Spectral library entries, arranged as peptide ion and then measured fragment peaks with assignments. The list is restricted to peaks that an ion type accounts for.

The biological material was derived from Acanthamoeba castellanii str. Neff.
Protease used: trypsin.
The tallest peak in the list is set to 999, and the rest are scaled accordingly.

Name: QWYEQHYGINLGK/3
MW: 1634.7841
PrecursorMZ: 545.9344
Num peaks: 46
101.0714 161 a1
102.0553 33 immonium E
110.0716 501 immonium H
129.1023 332 y1-18
130.0862 138 y1-17
136.0756 999 immonium Y
147.1127 226 y1
159.0914 104 immonium W
186.1232 105 y2-18
204.1340 337 y2
228.1342 46 internal IN
265.1179 113 internal YE-28
285.1556 85 internal GIN
287.1495 151 a2
293.1128 95 internal YE
297.1339 108 b2-18
298.1161 140 b2-17
301.1282 39 internal HY
317.2180 145 y3
377.1562 57 internal EQH-18
395.1651 53 internal EQH
414.2328 41 y4-17
431.2605 146 y4
448.2180 42 internal YGIN
460.1965 39 b3-18
515.2763 47 y9^2+
558.2292 61 internal YEQH
579.7985 117 y10^2+
589.2410 143 b4-18
601.3667 513 y6
717.2963 362 b5-18
747.4090 41 y7-17
754.3669 35 y12^2+
764.4293 555 y7
854.3553 335 b6-18
901.4896 604 y8
1012.5148 405 y9-17
1017.4202 68 b7-18
1074.4402 267 b8-18
1140.5787 486 y10-18
1187.5240 138 b9-18
1301.5635 479 b10-18
1304.6288 106 y11-17
1321.6511 664 y11
1414.6423 67 b11-18
1471.6610 39 b12-18
Confidence in the match: 99%

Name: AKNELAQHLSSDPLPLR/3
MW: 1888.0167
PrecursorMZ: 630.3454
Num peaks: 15
101.0714 45 immonium Q
110.0716 298 immonium H
175.1190 242 y1
183.1127 68 b2-17
200.1392 213 b2
297.1555 225 b3-17
385.2549 85 y3
595.3924 999 y5
755.4062 74 b7
797.4427 74 y7
845.4554 284 y15^2+
884.4835 408 y8
892.4491 134 b8
997.5720 150 y9
1134.6116 185 y10
Confidence in the match: 99%

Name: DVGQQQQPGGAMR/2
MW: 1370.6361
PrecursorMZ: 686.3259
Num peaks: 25
101.0716 41 immonium Q
175.1198 67 y1
186.0871 83 internal GQ
187.1079 138 a2
215.1027 111 b2
257.1253 67 internal QQ
306.1581 15 y2
314.1463 48 internal GQQ
385.1817 17 internal QQQ
400.1852 27 b4
434.2161 16 y4
442.2059 25 internal GQQQ
478.2287 24 y9-17^2+
491.2418 18 y5
528.2421 63 b5
571.2684 21 y6-17
588.2930 999 y6
656.3034 23 b6
699.3275 60 y7-17
716.3536 239 y7
827.3846 22 y8-17
844.4107 304 y8
955.4412 79 y9-17
972.4648 292 y9
1157.5355 82 y11
Confidence in the match: 99%

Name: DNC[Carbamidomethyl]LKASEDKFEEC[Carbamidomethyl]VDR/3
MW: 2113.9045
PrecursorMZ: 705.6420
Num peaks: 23
102.0555 58 immonium E
120.0809 137 immonium F
133.0431 112 immonium C(cam)
175.1189 262 y1
230.0764 94 b2
390.1069 167 b3
541.7510 27 y8^2+
549.2479 115 y4
654.7781 41 y10-18^2+
667.2997 27 y16^3+
678.2860 218 y5
806.8655 226 y13^2+
807.3386 366 y6
954.3964 443 y7
1033.4194 75 b9
1082.4750 30 y8
1161.5048 36 b10
1197.5048 53 y9
1484.6378 380 y12
1725.8159 199 y14
1885.8365 148 y15
1999.8834 201 y16
2114.9058 999 precursor
Confidence in the match: 99%

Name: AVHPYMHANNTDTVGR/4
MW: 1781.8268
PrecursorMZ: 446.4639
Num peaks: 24
104.0531 57 immonium M
110.0718 999 immonium H
112.0873 71 immonium R-17
136.0757 100 immonium Y
143.1182 282 a2
158.0927 153 y1-17
173.1286 123 internal TV-28
175.1192 441 y1
201.1241 68 internal TV
215.1143 155 y2-17
232.1406 811 y2
237.1354 99 internal VH
290.1610 281 b3-18
308.1718 616 b3
331.2091 582 y3
432.2568 921 y4
547.2851 449 y5
699.3278 104 b6
714.3013 101 internal PYMHAN
836.3833 218 b7
907.4266 145 b8
1021.4670 519 b9
1107.5139 96 a10
1135.5098 434 b10
Confidence in the match: 99%